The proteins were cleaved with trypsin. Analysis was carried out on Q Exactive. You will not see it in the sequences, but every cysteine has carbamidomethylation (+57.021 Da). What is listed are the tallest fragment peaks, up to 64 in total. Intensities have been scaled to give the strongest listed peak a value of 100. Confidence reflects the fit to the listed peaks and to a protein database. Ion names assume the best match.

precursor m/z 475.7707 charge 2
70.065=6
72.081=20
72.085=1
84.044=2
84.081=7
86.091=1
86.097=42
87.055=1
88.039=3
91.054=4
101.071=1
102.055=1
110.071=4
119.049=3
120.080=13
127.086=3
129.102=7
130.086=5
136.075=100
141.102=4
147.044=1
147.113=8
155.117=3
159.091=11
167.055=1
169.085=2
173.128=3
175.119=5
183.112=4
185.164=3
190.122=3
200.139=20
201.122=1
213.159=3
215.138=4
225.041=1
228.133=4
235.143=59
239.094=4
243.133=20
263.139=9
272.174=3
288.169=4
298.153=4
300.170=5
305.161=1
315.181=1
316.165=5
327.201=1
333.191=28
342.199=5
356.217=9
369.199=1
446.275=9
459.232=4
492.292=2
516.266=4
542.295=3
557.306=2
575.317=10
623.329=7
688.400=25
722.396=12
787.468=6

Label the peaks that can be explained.
147.113 y1 +K, 333.191 y2 +W, 446.275 y3 +I, 575.317 y4 +E, 688.400 y5 +I, 787.468 y6 +V, 263.139 b2 +YV, 129.102 y1-H2O, 130.086 y1-NH3, 315.181 y2-H2O, 316.165 y2-NH3, 557.306 y4-H2O, 235.143 a2, 185.164 internal VI-CO, 213.159 internal VI, 215.138 internal IE-CO, 243.133 internal IE, 272.174 internal IW-CO, 300.170 internal IW, 342.199 internal VIE, 356.217 internal IEI, 542.295 internal IEIW, 72.081 V immonium, 84.044 E-H2O immonium, 84.081 K-NH3 immonium, 86.097 L/I immonium, 102.055 E immonium, 136.075 Y immonium, 159.091 W immonium

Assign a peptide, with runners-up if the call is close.
YVIEIWK (very strong, 99%)

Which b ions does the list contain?
b2.

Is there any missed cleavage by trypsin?
Count: 0.

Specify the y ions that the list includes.
y1, y2, y3, y4, y5 and y6.

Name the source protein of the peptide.
Vascular endothelial growth factor receptor 1 (MEDL_34470, A0A8S3SST1), residues 371 to 377.